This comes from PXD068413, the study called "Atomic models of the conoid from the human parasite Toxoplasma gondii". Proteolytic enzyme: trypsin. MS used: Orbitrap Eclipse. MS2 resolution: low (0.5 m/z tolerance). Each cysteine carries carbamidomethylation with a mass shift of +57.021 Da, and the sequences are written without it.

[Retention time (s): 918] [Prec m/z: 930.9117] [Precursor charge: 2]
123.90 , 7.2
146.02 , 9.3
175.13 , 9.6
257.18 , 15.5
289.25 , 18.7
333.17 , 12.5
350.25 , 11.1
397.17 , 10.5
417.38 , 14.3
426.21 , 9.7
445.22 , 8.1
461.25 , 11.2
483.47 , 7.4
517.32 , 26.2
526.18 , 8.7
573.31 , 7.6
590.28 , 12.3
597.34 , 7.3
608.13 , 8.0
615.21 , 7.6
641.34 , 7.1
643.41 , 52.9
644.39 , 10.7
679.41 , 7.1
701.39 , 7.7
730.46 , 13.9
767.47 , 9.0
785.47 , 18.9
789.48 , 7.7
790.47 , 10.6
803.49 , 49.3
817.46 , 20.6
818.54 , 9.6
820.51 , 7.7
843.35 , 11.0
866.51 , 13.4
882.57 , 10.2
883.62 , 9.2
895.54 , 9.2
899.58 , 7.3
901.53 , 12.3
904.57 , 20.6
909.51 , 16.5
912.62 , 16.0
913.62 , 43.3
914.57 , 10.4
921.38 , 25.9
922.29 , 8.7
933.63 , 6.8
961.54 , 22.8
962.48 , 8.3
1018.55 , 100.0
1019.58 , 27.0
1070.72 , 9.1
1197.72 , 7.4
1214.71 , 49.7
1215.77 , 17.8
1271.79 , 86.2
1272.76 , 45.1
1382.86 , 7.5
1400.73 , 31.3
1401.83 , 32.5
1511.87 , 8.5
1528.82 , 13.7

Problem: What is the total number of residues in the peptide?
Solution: Number of residues: 19.

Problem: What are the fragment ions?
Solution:
  175.13 y1
  289.25 y3
  417.38 y4
  643.41 y6
  730.46 y7
  817.46 y8
  904.57 y9
  961.54 y10
  1018.55 y11
  1214.71 y13
  608.13 y13++
  1271.79 y14
  1400.73 y15
  1528.82 y16
  333.17 b3
  461.25 b4
  590.28 b5
  843.35 b8
  1197.72 y13-NH3
  1382.86 y15-H2O
  573.31 b5-NH3
  882.57 b9-H2O
  644.39 y6 iso1
  818.54 y8 iso1
  962.48 y10 iso1
  1019.58 y11 iso1
  1215.77 y13 iso1
  1272.76 y14 iso1
  1401.83 y15 iso1

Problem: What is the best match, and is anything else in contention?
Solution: GM(ox)QQEGPVGGSSSPEQGGR (confidence 99%)

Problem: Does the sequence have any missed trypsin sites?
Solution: Missed sites: 0.